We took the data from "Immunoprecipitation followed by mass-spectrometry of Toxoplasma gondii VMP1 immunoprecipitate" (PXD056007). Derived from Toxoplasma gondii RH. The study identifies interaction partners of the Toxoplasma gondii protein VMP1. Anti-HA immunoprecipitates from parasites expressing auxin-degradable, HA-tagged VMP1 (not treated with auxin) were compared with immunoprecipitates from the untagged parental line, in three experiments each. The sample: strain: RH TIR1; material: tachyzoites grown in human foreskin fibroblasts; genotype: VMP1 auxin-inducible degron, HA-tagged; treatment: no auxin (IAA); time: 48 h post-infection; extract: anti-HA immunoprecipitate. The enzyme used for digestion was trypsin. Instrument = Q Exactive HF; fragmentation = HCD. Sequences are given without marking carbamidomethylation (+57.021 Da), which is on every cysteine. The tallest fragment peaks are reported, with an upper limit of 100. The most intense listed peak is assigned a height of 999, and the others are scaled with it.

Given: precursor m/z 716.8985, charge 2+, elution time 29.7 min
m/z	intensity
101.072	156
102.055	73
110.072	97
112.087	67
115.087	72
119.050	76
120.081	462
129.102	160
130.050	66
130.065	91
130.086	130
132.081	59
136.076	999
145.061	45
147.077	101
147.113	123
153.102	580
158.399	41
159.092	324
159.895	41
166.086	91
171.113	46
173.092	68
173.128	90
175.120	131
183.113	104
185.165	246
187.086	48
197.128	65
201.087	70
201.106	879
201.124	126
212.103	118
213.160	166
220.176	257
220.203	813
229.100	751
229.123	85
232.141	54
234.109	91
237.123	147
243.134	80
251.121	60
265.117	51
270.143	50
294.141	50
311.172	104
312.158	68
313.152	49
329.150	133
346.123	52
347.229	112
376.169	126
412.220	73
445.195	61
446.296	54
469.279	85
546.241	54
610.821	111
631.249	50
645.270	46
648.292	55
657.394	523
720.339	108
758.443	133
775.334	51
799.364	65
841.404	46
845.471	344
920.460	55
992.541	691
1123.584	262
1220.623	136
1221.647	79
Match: IVPMFSTPNVTVK (prob. 99%)
PTMs: none
Molecular formula: C66H109N15O18S
Calculated mass: 1431.7796 Da
Error: +2.0 ppm
Cleavages seen: 9 of 12
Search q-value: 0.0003
Neutral mass: 1431.782 Da
Order taken from the database: I1-V2, P8-N9, T11-V12
Fragment annotation: 147.113 (y1); 347.229 (y3); 446.296 (y4); 657.394 (y6); 758.443 (y7); 845.471 (y8); 992.541 (y9); 1123.584 (y10); 1220.623 (y11); 610.821 (y11++); 213.160 (b2); 129.102 (y1-H2O); 130.086 (y1-NH3); 185.165 (a2); 311.172 (int PNV); 313.152 (int TPN); 376.169 (int PMF); 412.220 (int TPNV); 120.081 (imm F)